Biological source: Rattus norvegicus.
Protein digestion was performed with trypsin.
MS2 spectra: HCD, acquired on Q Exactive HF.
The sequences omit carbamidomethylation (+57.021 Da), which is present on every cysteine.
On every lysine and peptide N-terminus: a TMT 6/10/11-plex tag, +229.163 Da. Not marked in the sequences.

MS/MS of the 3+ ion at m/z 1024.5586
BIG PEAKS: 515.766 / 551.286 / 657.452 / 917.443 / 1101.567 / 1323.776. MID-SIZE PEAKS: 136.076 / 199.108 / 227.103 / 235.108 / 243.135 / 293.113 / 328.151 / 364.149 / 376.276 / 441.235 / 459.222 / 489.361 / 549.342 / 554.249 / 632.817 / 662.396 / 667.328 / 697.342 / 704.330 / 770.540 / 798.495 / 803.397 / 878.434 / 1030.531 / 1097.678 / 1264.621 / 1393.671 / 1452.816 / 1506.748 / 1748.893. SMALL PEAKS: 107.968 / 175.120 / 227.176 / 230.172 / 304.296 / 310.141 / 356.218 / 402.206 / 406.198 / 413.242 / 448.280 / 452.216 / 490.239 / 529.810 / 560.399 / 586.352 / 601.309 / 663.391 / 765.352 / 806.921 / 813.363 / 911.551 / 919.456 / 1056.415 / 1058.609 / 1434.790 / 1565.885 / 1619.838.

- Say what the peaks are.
  y4+ 657.452; y10+ 1323.776; b8+ 1101.567; b6+ 917.443; y8+ 1097.678; b7+ 1030.531; int. YE 293.113; imm Y 136.076; b10+ 1393.671; y1+ 376.276; y5+ 770.540; int. PTEI 441.235; int. EPT 328.151; int. PEPTEI 667.328; y8++ 549.342; b13+ 1748.893; b9+ 1264.621; int. AYE 364.149; int. EP 227.103; b4+ 704.330; b5+ 803.397; int. PEPTE 554.249; b11+ 1506.748; int. EI 243.135; int. PT 199.108; y2+ 489.361; y10++ 662.396; int. AY 235.108; y11+ 1452.816; b12+ 1619.838; int. EPT-H2O 310.141; int. EIL 356.218; whole tag 230.172; int. IL 227.176; int. YEI 406.198; y11-H2O+ 1434.790; y3+ 560.399; y12+ 1565.885

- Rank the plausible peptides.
  ETEDVNLAYEILEPEPTEIPALK
How sure: secure, 99%

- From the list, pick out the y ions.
  y1, y2, y3, y4, y5, y8, y10, y11 and y12.

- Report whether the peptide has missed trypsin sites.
  Zero missed sites.

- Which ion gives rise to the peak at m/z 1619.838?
  Ion: b12+. m/z: 1619.838. Corresponds to the first 12 residues (ETEDVNLAYEIL), charge 1+.

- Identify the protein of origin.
  General transcription factor IIE subunit 1 (Gtf2e1, A6IR94), residues 193 to 215.